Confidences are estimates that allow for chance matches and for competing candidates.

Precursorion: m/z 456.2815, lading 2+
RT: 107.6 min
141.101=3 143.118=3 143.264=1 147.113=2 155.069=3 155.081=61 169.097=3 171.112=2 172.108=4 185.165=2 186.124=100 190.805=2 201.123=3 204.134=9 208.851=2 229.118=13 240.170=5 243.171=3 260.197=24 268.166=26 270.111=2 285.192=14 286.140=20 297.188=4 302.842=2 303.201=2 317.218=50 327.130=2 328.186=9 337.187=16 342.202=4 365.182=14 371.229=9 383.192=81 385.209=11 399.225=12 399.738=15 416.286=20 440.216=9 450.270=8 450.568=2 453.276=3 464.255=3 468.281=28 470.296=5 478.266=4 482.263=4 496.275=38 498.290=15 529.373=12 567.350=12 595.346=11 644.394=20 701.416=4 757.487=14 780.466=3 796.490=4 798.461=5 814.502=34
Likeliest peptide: PGLDLVGKI
P(correct): 99%
Alternative assignments: nothing close
Elemental formula: C42H74N10O12
Backbone bonds with an ion: 8 of 8
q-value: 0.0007
Fragment assignments: y2 +KI at 260.197 | y3 +G at 317.218 | y4 +V at 416.286 | y5 +L at 529.373 | y6 +D at 644.394 | y7 +L at 757.487 | y8 +G at 814.502 | b2 +PG at 155.081 | b3 +L at 268.166 | b4 +D at 383.192 | b5 +L at 496.275 | b6 +V at 595.346 | b8 +GK at 780.466 | y2-NH3 at 243.171 | y8-H2O at 796.490 | b4-H2O at 365.182 | b5-H2O at 478.266 | a3 at 240.170 | a5 at 468.281 | a6 at 567.350 | internal-GL-CO at 143.118 | internal-GL at 171.112 | internal-GK at 186.124 | internal-LD-CO at 201.123 | internal-LD at 229.118 | internal-VGK at 285.192 | internal-GLD at 286.140 | internal-DLV at 328.186 | internal-LDL at 342.202 | internal-DLVG at 385.209 | internal-GLDL at 399.225

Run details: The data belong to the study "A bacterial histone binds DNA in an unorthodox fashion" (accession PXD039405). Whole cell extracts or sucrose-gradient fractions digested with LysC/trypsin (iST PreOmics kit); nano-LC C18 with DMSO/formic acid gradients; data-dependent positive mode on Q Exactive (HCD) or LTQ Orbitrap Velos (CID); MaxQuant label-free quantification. Recorded for this sample: organism: Bdellovibrio bacteriovorus; material: cells; extract: whole cell extract; method: Q Exactive, HCD, 120 min gradient. Peptides were generated by digestion with trypsin. Peptide fragmentation: HCD.